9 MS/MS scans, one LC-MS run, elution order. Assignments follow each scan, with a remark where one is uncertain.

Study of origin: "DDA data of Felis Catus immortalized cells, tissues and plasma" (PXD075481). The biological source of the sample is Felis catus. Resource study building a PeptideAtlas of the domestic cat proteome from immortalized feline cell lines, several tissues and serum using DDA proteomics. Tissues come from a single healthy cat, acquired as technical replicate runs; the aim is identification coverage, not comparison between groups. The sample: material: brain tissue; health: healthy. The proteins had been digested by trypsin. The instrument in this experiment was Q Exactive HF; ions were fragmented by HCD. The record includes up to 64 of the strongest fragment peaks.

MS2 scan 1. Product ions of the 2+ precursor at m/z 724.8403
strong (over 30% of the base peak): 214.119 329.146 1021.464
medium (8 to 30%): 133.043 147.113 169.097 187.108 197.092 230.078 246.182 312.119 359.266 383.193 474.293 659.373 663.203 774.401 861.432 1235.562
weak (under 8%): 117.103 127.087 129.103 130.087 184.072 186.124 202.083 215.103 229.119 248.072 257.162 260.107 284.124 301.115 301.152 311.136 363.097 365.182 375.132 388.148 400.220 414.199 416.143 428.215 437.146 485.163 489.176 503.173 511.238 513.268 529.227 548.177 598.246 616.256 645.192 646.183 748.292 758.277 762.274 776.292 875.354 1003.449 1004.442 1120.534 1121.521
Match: VNDVC[Carbamidomethyl]SN[Deamidated]GQDLVK
Posterior probability: 99%
Formula: C58H97N17O24S; Calculated monoisotopic mass: 1447.6613 Da; Explained intensity: 81%; Residues the ladder does not order: V1-N2, G8-Q9
What each peak is:
129.103  y1-H2O
130.087  y1-NH3
133.043  Imm-C(cam)
147.113  y1
186.124  a2
187.108  int. DV-CO
197.092  b2-NH3
202.083  int. ND-CO
214.119  b2
215.103  int. DV
229.119  int. DL
230.078  int. ND
246.182  y2
248.072  int. C[Carbamidomethyl]S
260.107  int. VC[Carbamidomethyl]
301.115  int. N[Deamidated]GQ
301.152  a3
311.136  b3-H2O
312.119  b3-NH3
329.146  b3
359.266  y3
363.097  int. C[Carbamidomethyl]SN[Deamidated]
375.132  int. DVC[Carbamidomethyl]
388.148  int. SN[Deamidated]GQ
400.220  a4
414.199  int. GQDL
416.143  int. N[Deamidated]GQD
428.215  b4
474.293  y4
489.176  int. NDVC[Carbamidomethyl]
511.238  y9++
659.373  y6
774.401  y7
861.432  y8
1003.449  y9-H2O
1004.442  y9-NH3
1021.464  y9
1120.534  y10
1235.562  y11

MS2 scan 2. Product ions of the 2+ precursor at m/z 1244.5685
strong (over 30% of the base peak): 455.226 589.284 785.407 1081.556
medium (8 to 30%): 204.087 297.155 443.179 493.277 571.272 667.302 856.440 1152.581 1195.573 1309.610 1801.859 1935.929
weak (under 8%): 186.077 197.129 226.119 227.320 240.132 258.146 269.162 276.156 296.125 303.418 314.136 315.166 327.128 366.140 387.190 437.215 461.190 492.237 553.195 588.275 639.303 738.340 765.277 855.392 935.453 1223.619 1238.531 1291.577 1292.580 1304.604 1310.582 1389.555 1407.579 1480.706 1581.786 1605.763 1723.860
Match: KGEGT[Phospho]PDAATEQAAPQAPVPSEEK
Posterior probability: 95%
Formula: C101H163N28O43P; Calculated monoisotopic mass: 2487.1166 Da; Explained intensity: 87%; Residues the ladder does not order: K1-E3, G4-T5, P6-D7, E11-Q12, P15-Q16, P18-V19, S21-E22, E23-K24
What each peak is:
197.129  int. PV
226.119  int. PQ
240.132  int. AAP
258.146  y2-H2O
276.156  y2
296.125  int. PSE-H2O
297.155  b3-H2O
314.136  int. PSE
315.166  b3
387.190  y3-H2O
443.179  int. PSEE
455.226  b5-H3PO4
492.237  y4
493.277  int. PQAPV
553.195  b5
571.272  y5-H2O
589.284  y5
639.303  int. PVPSEE
667.302  b7-H3PO4
738.340  b8-H3PO4
765.277  b7
785.407  y7
856.440  y8
1081.556  y10
1152.581  y11
1195.573  p-H3PO4++
1223.619  y12
1309.610  b14-H3PO4
1389.555  b14-H2O
1407.579  b14
1480.706  y14
1581.786  y15
1605.763  b17-H3PO4
1723.860  y17
1801.859  b19-H3PO4
1935.929  y19

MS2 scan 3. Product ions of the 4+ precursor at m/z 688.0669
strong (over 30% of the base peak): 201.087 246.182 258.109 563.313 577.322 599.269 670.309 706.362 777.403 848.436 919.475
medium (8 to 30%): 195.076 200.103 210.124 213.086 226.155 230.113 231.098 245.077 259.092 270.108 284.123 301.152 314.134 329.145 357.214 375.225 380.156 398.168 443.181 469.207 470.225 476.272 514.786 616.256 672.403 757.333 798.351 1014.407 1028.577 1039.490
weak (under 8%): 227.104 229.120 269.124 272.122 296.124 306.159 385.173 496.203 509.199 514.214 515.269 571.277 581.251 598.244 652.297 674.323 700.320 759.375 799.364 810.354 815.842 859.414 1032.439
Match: AEGAGTEEEGTPKEN[Deamidated]EAQAAAETTEVK selected as M+1
Posterior probability: 70%
Competing matches: AEGAGTEEEGTPKENEAQAAAETTEVK selected as M+2 [15%]
The 1 Da shift has two readings: isotope or deamidation.
What each peak is for the leading candidate:
200.103  int. AQ
201.087  b2
213.086  int. TE-H2O
226.155  int. PK
229.120  int. EV
230.113  a3
231.098  int. TE
245.077  int. EN[Deamidated]
246.182  y2
258.109  b3
259.092  int. EE
301.152  a4
329.145  b4
357.214  y3-H2O
375.225  y3
385.173  int. EGTP
469.207  b6-H2O
470.225  int. PKEN[Deamidated]
476.272  y4
515.269  y10-H2O++
577.322  y5
598.244  b7-H2O
599.269  int. PKEN[Deamidated]E
616.256  b7
670.309  int. PKEN[Deamidated]EA
706.362  y6
777.403  y7
815.842  b16++
848.436  y8
919.475  y9
1014.407  b11-H2O

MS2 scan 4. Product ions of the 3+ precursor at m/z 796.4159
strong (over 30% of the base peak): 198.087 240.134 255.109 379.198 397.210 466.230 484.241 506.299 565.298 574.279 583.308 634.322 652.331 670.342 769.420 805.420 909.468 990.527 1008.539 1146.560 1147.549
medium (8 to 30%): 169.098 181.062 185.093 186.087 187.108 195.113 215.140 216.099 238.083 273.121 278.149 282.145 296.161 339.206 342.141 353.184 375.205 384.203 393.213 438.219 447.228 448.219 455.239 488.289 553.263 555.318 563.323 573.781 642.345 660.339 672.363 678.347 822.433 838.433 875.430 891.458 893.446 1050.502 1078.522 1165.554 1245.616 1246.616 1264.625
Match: SPPTTSVPAAVPPPTLGNQSGQSVP selected as M+1
Posterior probability: 70%
Competing matches: SPPTTSVPAAVPPPTLGN[Deamidated]QSGQSVP [15%]
The 1 Da shift has two readings: isotope or deamidation.
What each peak is for the leading candidate:
185.093  b2
215.140  y2
240.134  int. PAA
255.109  int. QSG-H2O
273.121  int. QSG
278.149  int. PPT-H2O
282.145  b3
296.161  int. PPT
339.206  int. VPAA
393.213  int. PPPT
397.210  int. PPTT
466.230  b5-H2O
484.241  b5
506.299  int. PPPTL
553.263  b6-H2O
563.323  int. PPPTLG
574.279  y6
583.308  int. PPTTSV
642.345  a7
652.331  b7-H2O
670.342  b7
838.433  b9
891.458  b10-H2O
909.468  b10
990.527  b11-H2O
1008.539  b11
1264.625  y13-NH3

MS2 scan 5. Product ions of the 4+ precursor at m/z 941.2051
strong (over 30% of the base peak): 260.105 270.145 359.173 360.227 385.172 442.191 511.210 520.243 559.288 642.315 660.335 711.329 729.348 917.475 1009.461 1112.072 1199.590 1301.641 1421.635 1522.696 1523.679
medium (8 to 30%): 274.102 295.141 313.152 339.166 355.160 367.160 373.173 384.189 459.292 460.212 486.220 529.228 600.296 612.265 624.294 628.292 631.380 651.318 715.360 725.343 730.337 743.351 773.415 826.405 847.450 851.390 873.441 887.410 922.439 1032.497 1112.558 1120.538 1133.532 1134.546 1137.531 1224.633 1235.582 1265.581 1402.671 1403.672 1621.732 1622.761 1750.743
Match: SATPATDGSVTPATDGSVTPATDGSITPATDGSITPATDR selected as M+2
Posterior probability: 60%
What each peak is:
270.145  int. ATP
274.102  int. TDG
339.166  b4-H2O
373.173  int. DGSI
385.172  int. PATD
442.191  int. PATDG
529.228  int. PATDGS
559.288  y5
642.315  y6-H2O
651.318  y13++
660.335  y6
773.415  y7
887.410  b10
917.475  y9
1032.497  y10
1133.532  y11
1301.641  y13
1402.671  y14
1403.672  y14 isotope

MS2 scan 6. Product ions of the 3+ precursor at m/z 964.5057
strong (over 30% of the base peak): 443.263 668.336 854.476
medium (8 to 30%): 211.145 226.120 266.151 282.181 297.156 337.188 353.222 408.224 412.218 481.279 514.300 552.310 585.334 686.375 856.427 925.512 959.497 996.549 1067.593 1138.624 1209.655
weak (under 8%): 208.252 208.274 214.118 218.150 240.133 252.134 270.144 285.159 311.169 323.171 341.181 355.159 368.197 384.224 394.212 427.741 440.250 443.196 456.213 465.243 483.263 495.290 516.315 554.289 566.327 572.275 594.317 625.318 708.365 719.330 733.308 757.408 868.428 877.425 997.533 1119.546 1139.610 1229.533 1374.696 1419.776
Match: APPASKPS[Phospho]PTAAGATSPLAAAAAPATAAPQAK
Posterior probability: 45%
Competing matches: APPASKPSPTAAGATS[Phospho]PLAAAAAPATAAPQAK [35%]; APPASKPSPTAAGAT[Phospho]SPLAAAAAPATAAPQAK [10%]
The site of the modification is ambiguous.
What each peak is for the leading candidate:
211.145  int. PL
214.118  int. AAA
218.150  y2
226.120  int. PQ
240.133  int. AAP
252.134  int. PTA-H2O
266.151  b3
270.144  int. PTA
282.181  int. PLA
285.159  int. AAAA
297.156  int. APQ
311.169  int. AAAP
337.188  b4
341.181  int. PTAA
384.224  int. PASK
408.224  b9-H3PO4++
412.218  int. PATAA
427.741  y9++
443.263  y4
481.279  int. PPASK
495.290  int. PLAAAA
514.300  y5
552.310  b6
585.334  y6
686.375  y7
757.408  y8
854.476  y9
868.428  b19-H2O++
877.425  b19++
925.512  y10
996.549  y11
1067.593  y12
1138.624  y13
1209.655  y14
1374.696  b16-H3PO4
1419.776  y16

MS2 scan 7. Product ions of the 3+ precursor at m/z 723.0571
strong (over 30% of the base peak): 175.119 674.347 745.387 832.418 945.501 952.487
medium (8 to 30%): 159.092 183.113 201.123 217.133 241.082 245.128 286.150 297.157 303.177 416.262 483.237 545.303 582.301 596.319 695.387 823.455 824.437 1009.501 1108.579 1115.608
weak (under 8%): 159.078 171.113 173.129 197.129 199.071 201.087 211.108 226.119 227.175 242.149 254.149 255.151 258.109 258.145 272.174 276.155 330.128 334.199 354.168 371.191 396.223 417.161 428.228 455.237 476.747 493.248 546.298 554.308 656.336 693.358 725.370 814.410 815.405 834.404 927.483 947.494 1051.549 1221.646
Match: VPAQWLQEVGILSAEELQR selected as M+1
Posterior probability: 99%
Formula: C97H156N26O30; Calculated monoisotopic mass: 2165.1481 Da; Explained intensity: 82%; Residues the ladder does not order: V1-P2, A3-Q4
What each peak is:
159.078  int. SA
159.092  Imm-W
171.113  int. GI
173.129  int. LS-CO
175.119  y1
183.113  int. LS-H2O
197.129  b2
201.087  int. AE
201.123  int. LS
227.175  int. IL
242.149  int. LQ
258.109  int. QE
286.150  y2-NH3
297.157  int. PAQ
303.177  y2
330.128  int. AEE
371.191  int. LQE
396.223  b4
416.262  y3
417.161  int. SAEE
428.228  int. QWL
483.237  int. PAQW
545.303  y4
554.308  a5
582.301  b5
596.319  int. PAQWL
656.336  y5-H2O
674.347  y5
695.387  b6
745.387  y6
814.410  y7-H2O
823.455  b7
832.418  y7
927.483  y8-H2O
945.501  y8
952.487  b8
1051.549  b9
1108.579  b10
1115.608  y10

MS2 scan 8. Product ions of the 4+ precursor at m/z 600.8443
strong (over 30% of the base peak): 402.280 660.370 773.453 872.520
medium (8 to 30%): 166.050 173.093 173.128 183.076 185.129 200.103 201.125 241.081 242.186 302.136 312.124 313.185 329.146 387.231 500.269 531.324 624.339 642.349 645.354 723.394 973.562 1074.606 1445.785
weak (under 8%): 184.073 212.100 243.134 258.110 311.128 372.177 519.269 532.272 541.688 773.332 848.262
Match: IAQEATVLKEELTTVLEEVRK selected as M+1
Posterior probability: 99%
Formula: C105H183N27O36; Calculated monoisotopic mass: 2398.3319 Da; Explained intensity: 82%; Residues the ladder does not order: I1-A2, E4-K9, E10-L12, V19-K21
What each peak is:
173.093  int. AT
173.128  int. TV-CO
185.129  b2
200.103  int. AQ
201.125  int. TV
242.186  int. LK
243.134  int. EL
258.110  int. QE
302.136  int. EAT
313.185  b3
329.146  int. AQE
372.177  int. EEL
387.231  y6++
402.280  y3
500.269  int. LKEE
531.324  y4
642.349  y5-H2O
660.370  y5
723.394  y12++
773.453  y6
872.520  y7
973.562  y8
1074.606  y9
1445.785  y12

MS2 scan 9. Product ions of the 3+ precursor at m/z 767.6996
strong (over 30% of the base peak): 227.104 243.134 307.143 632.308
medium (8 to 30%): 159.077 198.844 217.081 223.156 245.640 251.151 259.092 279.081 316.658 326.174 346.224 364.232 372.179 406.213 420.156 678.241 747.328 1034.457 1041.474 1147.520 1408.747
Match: C[Pyro-carbamidomethyl]YLEELLHILTDADPEVC[Carbamidomethyl]K
Posterior probability: 70%
What each peak is:
217.081  int. TD
223.156  int. LH-CO
227.104  int. PE
243.134  int. LE
251.151  int. LH
259.092  int. EE
279.081  a2
307.143  y2
316.658  y5++
364.232  int. LLH
372.179  int. LEE
406.213  y3
420.156  b3
632.308  y5
678.241  b5
747.328  y6
1034.457  y9
1041.474  b8
1147.520  y10